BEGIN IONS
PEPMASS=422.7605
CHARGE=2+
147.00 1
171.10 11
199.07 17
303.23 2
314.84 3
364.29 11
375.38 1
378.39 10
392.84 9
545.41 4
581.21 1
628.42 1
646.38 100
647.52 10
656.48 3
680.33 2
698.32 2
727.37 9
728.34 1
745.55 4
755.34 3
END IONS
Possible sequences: {"VVTELGVK": 0.99}
Molecular formula: C38H69N9O12; Error: -0.1 ppm; Bonds covered: 5 of 7; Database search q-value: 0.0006; Protein match: Ribosomal large subunit pseudouridine synthase B (rluB, P35159); Species: Bacillus subtilis; Neutral mass: 843.506 Da
Interpreted peaks:
y3: 303.23
y5: 545.41
y6: 646.38
y7: 745.55
b2: 199.07
b7: 698.32
y6-H2O: 628.42
y6-H2O 2+: 314.84
y7-H2O: 727.37
y7-H2O 2+: 364.29
b7-H2O: 680.33
a2: 171.10
y6 M+1: 647.52

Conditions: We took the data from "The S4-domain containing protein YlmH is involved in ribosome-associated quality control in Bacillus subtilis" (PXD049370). Organism: Bacillus subtilis subsp. subtilis str. 168. The study looks for new ribosome rescue factors in Bacillus subtilis and identifies YlmH as a ribosome-associated quality control factor. Proteomics of anti-FLAG pull-downs (YlmH-FLAG, other tagged proteins and an untagged control) confirmed that YlmH co-purifies with 50S ribosomal subunit proteins. Conditions of this sample: strain: 168; material: cells; medium: LB; extract: anti-FLAG affinity pull-down, in-gel tryptic digest. The digest was prepared with trypsin. Acquired on Q Exactive Plus. Fragment tolerance: 0.5 m/z.